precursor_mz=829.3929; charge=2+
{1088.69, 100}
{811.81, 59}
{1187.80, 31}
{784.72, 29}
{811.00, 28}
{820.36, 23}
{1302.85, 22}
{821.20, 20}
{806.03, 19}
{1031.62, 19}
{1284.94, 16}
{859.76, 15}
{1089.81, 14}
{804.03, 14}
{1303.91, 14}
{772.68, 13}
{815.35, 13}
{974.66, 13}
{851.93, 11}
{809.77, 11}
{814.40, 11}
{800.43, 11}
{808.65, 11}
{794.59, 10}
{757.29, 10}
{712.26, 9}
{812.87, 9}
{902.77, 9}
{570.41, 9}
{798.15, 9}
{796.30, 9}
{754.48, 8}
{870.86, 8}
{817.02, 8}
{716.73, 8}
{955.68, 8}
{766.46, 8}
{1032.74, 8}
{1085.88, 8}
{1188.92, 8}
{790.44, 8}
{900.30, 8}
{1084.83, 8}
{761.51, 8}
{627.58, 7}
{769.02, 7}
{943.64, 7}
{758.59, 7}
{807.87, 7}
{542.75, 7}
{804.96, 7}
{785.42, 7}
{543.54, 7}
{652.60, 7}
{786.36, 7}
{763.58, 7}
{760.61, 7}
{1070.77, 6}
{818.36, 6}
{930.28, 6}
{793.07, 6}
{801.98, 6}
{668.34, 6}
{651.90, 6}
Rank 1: GAQVDVGGDTTNSTAHK (prob. 99%)
PTMs: none
Elemental formula: C66H108N22O28
Calculated monoisotopic mass: 1656.7703 Da
Precursor error: +0.5 ppm
Intensity explained: 31%
Bond coverage: 7 of 16
Order not shown by the fragments: G1-V4, T11-K17
Peak assignments:
- b6, 570.41
- b7, 627.58
- y7, 758.59
- y8, 859.76
- y9, 974.66
- y10, 1031.62
- y10 13C, 1032.74
- y11-H2O, 1070.77
- y11, 1088.69
- y11 13C, 1089.81
- y12, 1187.80
- y12 13C, 1188.92
- y13, 1302.85

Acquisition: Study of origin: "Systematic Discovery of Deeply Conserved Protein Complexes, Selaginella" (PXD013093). Source species: Selaginella moellendorffii. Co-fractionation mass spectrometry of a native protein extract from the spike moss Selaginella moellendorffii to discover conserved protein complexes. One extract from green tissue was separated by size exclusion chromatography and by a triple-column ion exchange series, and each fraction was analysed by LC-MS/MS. Sample details: run type: fraction series; material: green tissue; extract: native protein extract, size exclusion chromatography; fraction: SEC fraction 05. Protease: trypsin. What were the spectra measured on? Orbitrap Fusion Lumos. Expect fragment mass errors of up to 0.5 m/z.